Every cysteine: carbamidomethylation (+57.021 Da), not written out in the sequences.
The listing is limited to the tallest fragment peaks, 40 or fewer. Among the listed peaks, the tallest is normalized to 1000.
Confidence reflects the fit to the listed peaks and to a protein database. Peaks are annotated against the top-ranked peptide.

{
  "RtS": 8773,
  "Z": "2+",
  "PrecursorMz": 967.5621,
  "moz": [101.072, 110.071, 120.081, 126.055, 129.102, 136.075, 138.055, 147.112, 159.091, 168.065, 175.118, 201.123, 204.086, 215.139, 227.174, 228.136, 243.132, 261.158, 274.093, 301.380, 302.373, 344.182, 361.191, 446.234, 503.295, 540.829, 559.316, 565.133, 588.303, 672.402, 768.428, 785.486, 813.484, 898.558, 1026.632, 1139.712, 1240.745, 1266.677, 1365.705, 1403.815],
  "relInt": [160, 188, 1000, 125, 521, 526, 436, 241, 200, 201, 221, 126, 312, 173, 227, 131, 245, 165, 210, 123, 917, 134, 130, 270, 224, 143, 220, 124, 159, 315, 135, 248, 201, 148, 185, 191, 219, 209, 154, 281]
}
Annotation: {"y1 +K": 147.112, "y2 +N": 261.158, "y4 +NA": 446.234, "y5 +L": 559.316, "y6 +L": 672.402, "y7 +L": 785.486, "y8 +L": 898.558, "y9 +Q": 1026.632, "y10 +L": 1139.712, "y11 +T": 1240.745, "y12 +Y": 1403.815, "b4": 361.191, "a2": 129.102, "int(TL)": 215.139, "int(LL)": 227.174, "int(LN)": 228.136, "immonium Q": 101.072, "immonium F": 120.081, "immonium Y": 136.075}
Rank 1: GVFGGLYTLQLLLLNANK (confidence 0.99)
PTMs: none
Elemental formula: C91H148N22O24
Intensity explained: 53%
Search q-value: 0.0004
Precursor neutral mass: 1933.110 Da

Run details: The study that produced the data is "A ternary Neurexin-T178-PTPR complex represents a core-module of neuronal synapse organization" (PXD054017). Organisms in this study: Mus musculus and Rattus norvegicus. Conditions of this sample: material: brain membrane fraction; treatment: none (input membranes); method: Q Exactive HF-X, HCD top25. The peptides come from proteins digested with trypsin. The spectra were recorded with HCD fragmentation.